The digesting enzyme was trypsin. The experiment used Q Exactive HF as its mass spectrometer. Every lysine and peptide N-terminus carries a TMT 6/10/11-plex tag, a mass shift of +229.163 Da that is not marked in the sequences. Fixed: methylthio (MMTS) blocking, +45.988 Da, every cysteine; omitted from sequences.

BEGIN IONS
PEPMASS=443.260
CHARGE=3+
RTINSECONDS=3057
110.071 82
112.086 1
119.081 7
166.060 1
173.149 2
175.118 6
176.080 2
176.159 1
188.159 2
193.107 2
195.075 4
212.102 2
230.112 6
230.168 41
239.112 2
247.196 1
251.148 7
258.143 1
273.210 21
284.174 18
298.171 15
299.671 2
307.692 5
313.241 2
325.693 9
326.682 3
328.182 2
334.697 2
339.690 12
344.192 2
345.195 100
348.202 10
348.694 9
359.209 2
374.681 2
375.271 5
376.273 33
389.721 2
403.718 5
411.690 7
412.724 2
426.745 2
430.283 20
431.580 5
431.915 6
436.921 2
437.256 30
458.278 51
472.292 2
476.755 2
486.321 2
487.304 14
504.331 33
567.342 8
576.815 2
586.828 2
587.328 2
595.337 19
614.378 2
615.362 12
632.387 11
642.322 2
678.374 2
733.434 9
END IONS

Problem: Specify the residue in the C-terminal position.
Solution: Lysine, written K.

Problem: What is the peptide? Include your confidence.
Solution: DLHTQQK, confident, 99%

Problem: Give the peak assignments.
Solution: 110.071 -> imm. H, 212.102 -> int TQ-H2O, 230.112 -> int TQ, 230.168 -> intact tag, 239.112 -> int HT, 251.148 -> int LH, 298.171 -> b3++, 339.690 -> b4-H2O++, 345.195 -> b1+, 348.694 -> b4++, 376.273 -> y1+, 403.718 -> b5-H2O++, 412.724 -> b5++, 426.745 -> y5-H2O++, 430.283 -> a2+, 437.256 -> parent-H2O+++, 458.278 -> b2+, 476.755 -> b6++, 486.321 -> y2-H2O+, 487.304 -> y2-NH3+, 504.331 -> y2+, 567.342 -> a3+, 595.337 -> b3+, 614.378 -> y3-H2O+, 615.362 -> y3-NH3+, 632.387 -> y3+, 678.374 -> b4-H2O+, 733.434 -> y4+

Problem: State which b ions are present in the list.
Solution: b1, b2, b3, b4, b5 and b6.

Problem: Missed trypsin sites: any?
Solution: None present.

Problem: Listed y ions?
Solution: y1, y2, y3 and y4.

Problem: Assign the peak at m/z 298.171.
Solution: The peak at m/z 298.171 is assigned to b3++, which represents the first 3 residues (DLH), charge 2+.